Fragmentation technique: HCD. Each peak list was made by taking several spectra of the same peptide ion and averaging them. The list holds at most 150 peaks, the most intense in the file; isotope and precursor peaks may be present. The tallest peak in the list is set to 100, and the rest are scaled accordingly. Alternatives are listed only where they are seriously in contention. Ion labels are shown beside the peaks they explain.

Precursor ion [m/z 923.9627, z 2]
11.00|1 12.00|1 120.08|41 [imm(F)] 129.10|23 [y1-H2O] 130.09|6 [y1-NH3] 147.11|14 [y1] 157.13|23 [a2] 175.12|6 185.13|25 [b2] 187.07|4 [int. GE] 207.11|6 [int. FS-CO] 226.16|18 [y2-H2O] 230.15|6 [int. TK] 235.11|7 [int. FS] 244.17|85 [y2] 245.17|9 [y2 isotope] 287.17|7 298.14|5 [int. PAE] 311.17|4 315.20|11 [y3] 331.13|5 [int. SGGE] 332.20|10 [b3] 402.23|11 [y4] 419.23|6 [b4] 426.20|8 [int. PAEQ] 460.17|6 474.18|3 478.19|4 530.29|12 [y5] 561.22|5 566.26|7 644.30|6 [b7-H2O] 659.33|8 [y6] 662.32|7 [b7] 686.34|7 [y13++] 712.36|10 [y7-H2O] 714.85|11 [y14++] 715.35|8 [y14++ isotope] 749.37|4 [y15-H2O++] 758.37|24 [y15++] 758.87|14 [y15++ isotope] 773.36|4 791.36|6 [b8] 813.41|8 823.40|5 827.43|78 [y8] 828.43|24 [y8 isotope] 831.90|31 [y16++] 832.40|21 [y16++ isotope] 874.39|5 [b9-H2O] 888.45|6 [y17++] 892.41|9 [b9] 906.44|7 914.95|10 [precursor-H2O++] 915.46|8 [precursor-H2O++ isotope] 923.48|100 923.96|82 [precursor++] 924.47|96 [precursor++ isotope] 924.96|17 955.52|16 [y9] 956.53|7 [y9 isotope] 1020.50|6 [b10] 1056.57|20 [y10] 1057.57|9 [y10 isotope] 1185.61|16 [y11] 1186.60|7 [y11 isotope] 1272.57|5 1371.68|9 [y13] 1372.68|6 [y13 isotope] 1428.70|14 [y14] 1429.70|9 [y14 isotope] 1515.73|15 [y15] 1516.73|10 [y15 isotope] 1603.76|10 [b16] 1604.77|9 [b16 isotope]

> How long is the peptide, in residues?
Peptide length = 18 residues.

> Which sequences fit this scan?
ALFSGGEETKPAEQSAPK
Certainty: secure, 99%

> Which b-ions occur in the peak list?
b2, b3, b4, b7, b8, b9, b10 and b16.

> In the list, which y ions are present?
y1, y2, y3, y4, y5, y6, y8, y9, y10, y11, y13, y14, y15, y16 and y17.

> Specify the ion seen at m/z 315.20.
The ion observed at m/z 315.20 is y3. It represents the last 3 residues (APK), charge 1+.